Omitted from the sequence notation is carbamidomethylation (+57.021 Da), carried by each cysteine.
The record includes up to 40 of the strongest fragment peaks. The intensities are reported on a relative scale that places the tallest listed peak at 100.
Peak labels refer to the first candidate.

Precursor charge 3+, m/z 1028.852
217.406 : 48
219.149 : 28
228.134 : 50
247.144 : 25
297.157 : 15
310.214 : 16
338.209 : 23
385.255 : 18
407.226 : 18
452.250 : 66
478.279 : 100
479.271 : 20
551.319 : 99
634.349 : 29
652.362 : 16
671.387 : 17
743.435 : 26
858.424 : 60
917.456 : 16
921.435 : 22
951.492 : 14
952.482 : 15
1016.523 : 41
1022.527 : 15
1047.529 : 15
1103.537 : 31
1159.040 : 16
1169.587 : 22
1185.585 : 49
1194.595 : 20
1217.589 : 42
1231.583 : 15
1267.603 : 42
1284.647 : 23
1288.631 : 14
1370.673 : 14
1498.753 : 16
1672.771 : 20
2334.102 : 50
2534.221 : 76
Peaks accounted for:
ion	m/z
y4	478.279
y7	858.424
y10	1185.585
y11	1284.647
y14	1672.771
y20	2334.102
y22	2534.221
y22++	1267.603
b3	338.209
b4	452.250
b5	551.319
b6	652.362
y20-NH3++	1159.040
b6-H2O	634.349
a3	310.214
internal IN	228.134
Possible peptides:
1. [-17.0265]-QLINVTVESFGQIDCLVNNVGWHPPHK	90%
Theoretical neutral mass: 3083.5287 Da; Matched intensity: 58%; Backbone bonds with an ion: 10 of 26; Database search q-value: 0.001; From protein: 17-beta-hydroxysteroid dehydrogenase 14 (hsd17b14, Q6DEH9); Residues: 78-104; Protein's organism: Danio rerio; Observed mass: 3083.534 Da; Order taken from the database: Q1-I3, E8-I13, D14-L16, N18-V20, G21-H23, P24-K27

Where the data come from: Species sampled: Danio rerio. Experimental condition: material: regenerating mandible tissue. Protein cleavage by trypsin. MS/MS acquired on Q Exactive HF. Fragment peaks have been charge-reduced to 1+ wherever their charge could be determined.